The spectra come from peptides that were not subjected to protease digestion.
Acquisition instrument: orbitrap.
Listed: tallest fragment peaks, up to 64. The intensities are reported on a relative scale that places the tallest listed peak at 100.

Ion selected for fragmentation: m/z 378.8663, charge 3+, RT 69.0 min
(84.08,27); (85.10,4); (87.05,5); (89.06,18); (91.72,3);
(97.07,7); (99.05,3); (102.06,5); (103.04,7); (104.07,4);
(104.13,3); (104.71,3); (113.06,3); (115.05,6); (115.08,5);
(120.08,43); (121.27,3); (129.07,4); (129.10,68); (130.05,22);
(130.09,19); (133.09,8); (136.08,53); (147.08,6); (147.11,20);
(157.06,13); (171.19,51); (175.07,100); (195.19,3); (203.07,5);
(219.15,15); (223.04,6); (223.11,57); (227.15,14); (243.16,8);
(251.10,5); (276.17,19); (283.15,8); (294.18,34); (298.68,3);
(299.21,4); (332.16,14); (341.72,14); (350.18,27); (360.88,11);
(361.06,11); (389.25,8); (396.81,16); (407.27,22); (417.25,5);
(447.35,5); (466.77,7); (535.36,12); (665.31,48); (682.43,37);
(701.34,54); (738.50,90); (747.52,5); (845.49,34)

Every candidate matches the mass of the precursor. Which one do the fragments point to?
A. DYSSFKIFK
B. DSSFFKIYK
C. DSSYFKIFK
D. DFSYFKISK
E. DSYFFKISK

It is C, DSSYFKIFK. Counting the matched b and y ions gives 6 for A, 4 for B, 9 for C, 1 for D and 3 for E.

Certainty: confident
Matched peaks:
84.08	K-NH3 immonium
120.08	F immonium
129.10	y1-H2O
130.09	y1-NH3
136.08	Y immonium
147.11	y1
175.07	a2
203.07	b2
276.17	y2-H2O
294.18	y2
341.72	y5 2+
389.25	y3-H2O
407.27	y3
466.77	y7 2+
535.36	y4
682.43	y5
845.49	y6